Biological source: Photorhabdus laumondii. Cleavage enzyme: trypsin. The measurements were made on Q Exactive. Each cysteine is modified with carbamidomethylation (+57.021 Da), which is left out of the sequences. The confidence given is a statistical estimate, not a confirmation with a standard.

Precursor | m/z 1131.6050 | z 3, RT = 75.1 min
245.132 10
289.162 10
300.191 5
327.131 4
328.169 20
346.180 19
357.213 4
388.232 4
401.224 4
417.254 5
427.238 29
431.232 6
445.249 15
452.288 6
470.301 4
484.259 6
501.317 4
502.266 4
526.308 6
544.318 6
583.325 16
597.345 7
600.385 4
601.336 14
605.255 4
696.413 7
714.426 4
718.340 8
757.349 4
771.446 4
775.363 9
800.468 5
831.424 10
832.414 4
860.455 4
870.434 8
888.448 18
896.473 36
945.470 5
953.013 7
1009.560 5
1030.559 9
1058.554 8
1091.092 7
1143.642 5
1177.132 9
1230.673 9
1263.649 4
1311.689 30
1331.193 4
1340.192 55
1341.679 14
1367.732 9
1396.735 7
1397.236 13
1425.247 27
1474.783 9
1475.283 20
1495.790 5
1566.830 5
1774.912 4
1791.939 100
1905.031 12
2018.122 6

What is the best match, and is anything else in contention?
MITVVGIGPGDTAYLIPQAQHSITEAEVLVGGR (confidence 99%)

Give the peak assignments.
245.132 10 b(2)
289.162 10 y(3)
300.191 5 internal-TVV
327.131 4 internal-GPGD
328.169 20 b(3)-H2O
346.180 19 b(3)
357.213 4 internal-TVVG
388.232 4 y(4)
401.224 4 none
417.254 5 a(4)
427.238 29 b(4)-H2O
431.232 6 none
445.249 15 b(4)
452.288 6 internal-LIPQ
470.301 4 none
484.259 6 none
501.317 4 y(5)
502.266 4 none
526.308 6 b(5)-H2O
544.318 6 b(5)
583.325 16 b(6)-H2O
597.345 7 none
600.385 4 y(6)
601.336 14 b(6)
605.255 4 internal-PGDTAY
696.413 7 b(7)-H2O
714.426 4 b(7)
718.340 8 none
757.349 4 none
771.446 4 b(8)
775.363 9 none
800.468 5 y(8)
831.424 10 none
832.414 4 none
860.455 4 none
870.434 8 none
888.448 18 none
896.473 36 y(17) 2+
945.470 5 none
953.013 7 y(18) 2+
1009.560 5 y(19) 2+
1030.559 9 y(10)
1058.554 8 none
1091.092 7 y(20) 2+
1143.642 5 y(11)
1177.132 9 y(22) 2+
1230.673 9 y(12)
1263.649 4 none
1311.689 30 y(25) 2+
1331.193 4 y(26)-H2O 2+
1340.192 55 y(26) 2+
1341.679 14 none
1367.732 9 y(13)
1396.735 7 y(27) 2+
1397.236 13 y(27) 2+ isotope
1425.247 27 y(28) 2+
1474.783 9 y(29) 2+
1475.283 20 y(29) 2+ isotope
1495.790 5 y(14)
1566.830 5 y(15)
1774.912 4 y(17)-NH3
1791.939 100 y(17)
1905.031 12 y(18)
2018.122 6 y(19)